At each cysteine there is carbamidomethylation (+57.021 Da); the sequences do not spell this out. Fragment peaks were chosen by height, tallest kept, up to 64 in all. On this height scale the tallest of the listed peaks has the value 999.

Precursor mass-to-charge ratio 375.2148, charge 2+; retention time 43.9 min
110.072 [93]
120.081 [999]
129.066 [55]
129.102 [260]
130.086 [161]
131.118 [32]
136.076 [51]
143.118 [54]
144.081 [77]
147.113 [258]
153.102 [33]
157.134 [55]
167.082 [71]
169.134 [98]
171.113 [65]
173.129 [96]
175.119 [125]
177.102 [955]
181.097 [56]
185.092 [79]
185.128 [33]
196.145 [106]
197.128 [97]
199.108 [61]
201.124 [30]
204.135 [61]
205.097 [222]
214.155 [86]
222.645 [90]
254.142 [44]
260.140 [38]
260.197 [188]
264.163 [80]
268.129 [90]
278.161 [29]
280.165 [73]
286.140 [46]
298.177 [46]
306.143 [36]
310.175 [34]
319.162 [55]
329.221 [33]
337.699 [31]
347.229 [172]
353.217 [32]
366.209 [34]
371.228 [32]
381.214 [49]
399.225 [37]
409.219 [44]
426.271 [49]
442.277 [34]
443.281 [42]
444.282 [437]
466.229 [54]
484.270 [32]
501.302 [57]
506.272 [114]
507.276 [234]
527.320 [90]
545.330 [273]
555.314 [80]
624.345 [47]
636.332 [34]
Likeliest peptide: GFTPSLK 98%
Molecular formula: C35H56N8O10; Theoretical neutral mass: 748.4119 Da; Explained intensity: 70%; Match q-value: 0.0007; From protein: Long-chain-fatty-acid--CoA ligase 5 (ACSL5, Q9ULC5); Position in protein: 201-207; Protein's organism: Homo sapiens; Neutral mass: 748.415 Da; Stretches of unproven order: G1-F2
Assignments:
- 120.081: imm(F)
- 177.102: a2
- 444.282: y4
- 545.330: y5
- 129.102: y1-H2O
- 147.113: y1
- 205.097: b2
- 260.197: y2
- 347.229: y3
- 130.086: y1-NH3
- 173.129: int SL-CO
- 527.320: y5-H2O
- 268.129: int TPS-H2O
- 222.645: y4++
- 264.163: y5-H2O++
- 185.092: int PS
- 280.165: int PSL-H2O
- 167.082: int PS-H2O
- 171.113: int TP-CO
- 199.108: int TP
- 181.097: int TP-H2O
- 426.271: y4-H2O
- 286.140: int TPS
- 298.177: int PSL
- 399.225: int TPSL
- 306.143: b3
- 366.209: prec-H2O++
- 329.221: y3-H2O
- 337.699: y6-H2O++
- 201.124: int SL

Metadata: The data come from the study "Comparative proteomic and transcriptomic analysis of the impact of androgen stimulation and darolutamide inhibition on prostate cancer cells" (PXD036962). The biological material was derived from Homo sapiens. VCaP cells lysed in 5% SDS, trypsin digestion (S-trap), high-pH reverse phase fractionation into 6 fractions, 2 h nanoLC-MS/MS on Q Exactive Plus, label-free quantification with MaxQuant. The sample: strain: VCaP; material: prostate cancer cell line. Peptides were generated by digestion with trypsin. The measurements used Q Exactive Plus as the mass spectrometer and HCD for fragmentation.